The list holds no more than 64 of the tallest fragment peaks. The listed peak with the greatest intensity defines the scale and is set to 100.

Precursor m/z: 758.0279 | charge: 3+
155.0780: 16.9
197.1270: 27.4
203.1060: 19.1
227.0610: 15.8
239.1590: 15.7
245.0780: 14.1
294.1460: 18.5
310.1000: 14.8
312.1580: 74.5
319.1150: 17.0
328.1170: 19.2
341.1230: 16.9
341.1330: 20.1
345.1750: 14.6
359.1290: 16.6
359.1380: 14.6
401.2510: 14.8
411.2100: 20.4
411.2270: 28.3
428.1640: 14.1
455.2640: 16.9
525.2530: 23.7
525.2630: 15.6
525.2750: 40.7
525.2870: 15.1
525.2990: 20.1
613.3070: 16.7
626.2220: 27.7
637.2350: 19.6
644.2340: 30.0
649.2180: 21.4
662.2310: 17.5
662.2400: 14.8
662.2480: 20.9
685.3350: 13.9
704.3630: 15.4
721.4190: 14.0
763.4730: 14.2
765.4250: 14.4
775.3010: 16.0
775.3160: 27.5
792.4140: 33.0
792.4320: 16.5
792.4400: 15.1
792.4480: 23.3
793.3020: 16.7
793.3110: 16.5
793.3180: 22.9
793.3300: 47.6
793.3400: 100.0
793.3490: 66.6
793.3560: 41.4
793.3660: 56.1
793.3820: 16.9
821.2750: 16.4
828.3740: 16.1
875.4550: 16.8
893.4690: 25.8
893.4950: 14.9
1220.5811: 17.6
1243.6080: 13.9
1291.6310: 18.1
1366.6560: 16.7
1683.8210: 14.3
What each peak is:
294.1460: b3-H2O
312.1580: b3
359.1380: PGTC internal
411.2270: b4
525.2630: b5
704.3630: b7-NH3
792.4320: b8
793.3400: y8
875.4550: b9-H2O
893.4690: b9
1220.5811: b12-H2O
1291.6310: b13-H2O
1366.6560: b14
Peptide call: DPVVNPVATEDTAGLPGTCSSEL 90%
Modifications: none; Error: +1.9 ppm; Intensity explained: 26%; Backbone bonds with an ion: 7 of 22; Protein's organism: Homo sapiens; Observed mass: 2271.062 Da; Order not shown by the fragments: D1-V3, P6-A8, E10-G14, P16-L23

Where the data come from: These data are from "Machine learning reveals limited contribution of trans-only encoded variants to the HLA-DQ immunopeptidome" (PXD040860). Sample: Homo sapiens. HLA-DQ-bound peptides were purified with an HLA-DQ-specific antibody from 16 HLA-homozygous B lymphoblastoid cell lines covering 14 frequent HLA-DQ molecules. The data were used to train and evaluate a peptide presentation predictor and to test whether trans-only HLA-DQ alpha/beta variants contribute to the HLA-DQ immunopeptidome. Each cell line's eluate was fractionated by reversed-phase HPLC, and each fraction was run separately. Conditions of this sample: run type: fraction series; strain: IHW09090; material: HLA-homozygous B lymphoblastoid cells; medium: RPMI with 15% fetal bovine serum and sodium pyruvate; extract: HLA-DQ-bound peptides (SPVL3 antibody affinity eluate); fraction: RP-HPLC fraction 23. No protease digestion was performed before the peptides were measured. Acquired on TripleTOF 5600.